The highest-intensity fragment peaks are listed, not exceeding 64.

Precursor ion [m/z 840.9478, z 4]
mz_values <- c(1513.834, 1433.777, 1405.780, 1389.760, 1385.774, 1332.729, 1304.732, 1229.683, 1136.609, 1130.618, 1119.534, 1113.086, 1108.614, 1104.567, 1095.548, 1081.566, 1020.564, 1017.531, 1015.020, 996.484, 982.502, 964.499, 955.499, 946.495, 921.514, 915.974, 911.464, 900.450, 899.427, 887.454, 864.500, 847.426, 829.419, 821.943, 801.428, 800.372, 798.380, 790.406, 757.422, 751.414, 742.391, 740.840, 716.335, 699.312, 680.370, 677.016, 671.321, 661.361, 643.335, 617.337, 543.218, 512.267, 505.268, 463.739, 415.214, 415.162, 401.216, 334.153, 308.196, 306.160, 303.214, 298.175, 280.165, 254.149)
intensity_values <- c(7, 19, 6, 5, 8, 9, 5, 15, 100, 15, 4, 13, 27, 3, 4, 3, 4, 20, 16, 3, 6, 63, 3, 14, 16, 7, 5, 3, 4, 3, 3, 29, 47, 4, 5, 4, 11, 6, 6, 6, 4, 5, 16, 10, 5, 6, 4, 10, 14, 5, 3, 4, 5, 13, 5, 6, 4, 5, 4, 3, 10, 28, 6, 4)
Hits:
1. (-17.03)-QGLYDRLPPLPVTPGMEGAGVVIAVGEGVSDRK: 0.99
Modifications: cyclisation to pyroglutamate on the N-terminus | Calculated mass: 3359.7548 Da | Mass error: +2.2 ppm | Bonds covered: 22 of 32 | Source protein: Synaptic vesicle membrane protein VAT-1 homolog (VAT1, Q99536)
Peak labels: 303.214 y2 | 505.268 y4 | 661.361 y6 | 790.406 y7 | 847.426 y8 | 946.495 y9 | 1017.531 y10 | 1130.618 y11 | 1229.683 y12 | 1385.774 y14 | 1513.834 y16 | 757.422 y16^2 | 821.943 y17^2 | 887.454 y18^2 | 915.974 y19^2 | 964.499 y20^2 | 643.335 y20^3 | 1015.020 y21^2 | 677.016 y21^3 | 1113.086 y23^2 | 742.391 y23^3 | 716.335 b6 | 829.419 b7 | 415.214 b7^2 | 463.739 b8^2 | 512.267 b9^2 | 1136.609 b10 | 617.337 b11^2 | 1332.729 b12 | 1433.777 b13 | 401.216 y3-NH3 | 955.499 y20-H2O^2 | 1104.567 y23-NH3^2 | 699.312 b6-NH3 | 254.149 a3 | 801.428 a7 | 1108.614 a10 | 1304.732 a12 | 1405.780 a13 | 280.165 internal PVT-H2O | 298.175 internal PVT | 308.196 internal LPP | 415.162 internal PGME

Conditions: Sampled organism(s): Homo sapiens. Cleavage enzyme: trypsin. Ions fragmented via HCD.